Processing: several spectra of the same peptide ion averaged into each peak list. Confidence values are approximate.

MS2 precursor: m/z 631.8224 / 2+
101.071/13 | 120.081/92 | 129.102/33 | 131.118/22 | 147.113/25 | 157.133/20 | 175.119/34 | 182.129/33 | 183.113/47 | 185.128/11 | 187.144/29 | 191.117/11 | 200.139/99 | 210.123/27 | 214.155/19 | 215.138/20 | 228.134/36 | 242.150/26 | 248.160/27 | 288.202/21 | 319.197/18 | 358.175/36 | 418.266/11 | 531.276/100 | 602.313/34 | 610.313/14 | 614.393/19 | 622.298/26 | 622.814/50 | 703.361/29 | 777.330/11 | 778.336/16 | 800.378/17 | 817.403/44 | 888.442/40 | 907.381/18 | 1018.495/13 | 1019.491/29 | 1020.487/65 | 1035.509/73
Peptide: QVFANTAPDATK (99%)
Matched intensity: 60%
Protein: Uncharacterized fimbrial-like protein YdeQ (ydeQ, P77588)
Protein positions: 231-242
Species: Escherichia coli
What each peak is:
mz,ion
531.28,y5
200.14,a2
120.08,imm(F)
1035.51,y10
622.81,parent-H2O(2+)
817.40,y8
888.44,y9
228.13,b2
358.18,b3-NH3
602.31,y6
129.10,y1-H2O
703.36,y7
210.12,b2-H2O
248.16,y2
147.11,y1
319.20,y3
800.38,y8-NH3
101.07,a1

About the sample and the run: Sample from Escherichia coli. The technique used to fragment the peptides was HCD.